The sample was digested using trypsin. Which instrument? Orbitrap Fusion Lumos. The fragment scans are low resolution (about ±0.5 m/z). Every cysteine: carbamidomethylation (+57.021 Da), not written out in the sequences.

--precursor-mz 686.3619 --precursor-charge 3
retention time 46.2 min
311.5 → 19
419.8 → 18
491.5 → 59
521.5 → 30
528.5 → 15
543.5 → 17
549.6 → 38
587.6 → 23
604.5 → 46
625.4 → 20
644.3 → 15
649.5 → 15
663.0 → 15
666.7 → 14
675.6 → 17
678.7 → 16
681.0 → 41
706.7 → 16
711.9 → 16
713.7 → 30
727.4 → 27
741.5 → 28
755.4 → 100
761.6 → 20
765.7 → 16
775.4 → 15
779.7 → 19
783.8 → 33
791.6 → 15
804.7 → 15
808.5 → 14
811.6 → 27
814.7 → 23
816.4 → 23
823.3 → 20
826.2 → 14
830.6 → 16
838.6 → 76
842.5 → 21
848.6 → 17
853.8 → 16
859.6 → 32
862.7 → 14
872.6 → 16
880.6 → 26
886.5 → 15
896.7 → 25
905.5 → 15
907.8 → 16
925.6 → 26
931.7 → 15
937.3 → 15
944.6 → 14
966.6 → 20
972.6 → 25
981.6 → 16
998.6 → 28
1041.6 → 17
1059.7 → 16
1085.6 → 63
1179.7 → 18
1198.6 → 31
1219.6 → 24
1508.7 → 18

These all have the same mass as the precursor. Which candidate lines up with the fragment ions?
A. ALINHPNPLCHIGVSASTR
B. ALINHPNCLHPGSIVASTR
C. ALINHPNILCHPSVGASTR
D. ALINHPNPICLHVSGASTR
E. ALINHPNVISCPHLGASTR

The answer is E, ALINHPNVISCPHLGASTR. Looking at matched b and y ions, we get 9 for A, 9 for B, 10 for C, 11 for D and 23 for E.

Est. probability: 99%
Annotation:
491.5 → y5
521.5 → b10-H2O^2 or a5
543.5 → y10^2
549.6 → y15^3 or b5
587.6 → y16^3 or y6-NH3
604.5 → y6
625.4 → y17^3
649.5 → y12^2
663.0 → y18^3
706.7 → y13^2
727.4 → b13^2
741.5 → y7
755.4 → y14^2
783.8 → b14^2
838.6 → y8
842.5 → b8-NH3
859.6 → b8
880.6 → y16^2
937.3 → y17^2
972.6 → b9
998.6 → y9
1059.7 → b10
1085.6 → y10
1198.6 → y11
1219.6 → b11
1508.7 → y14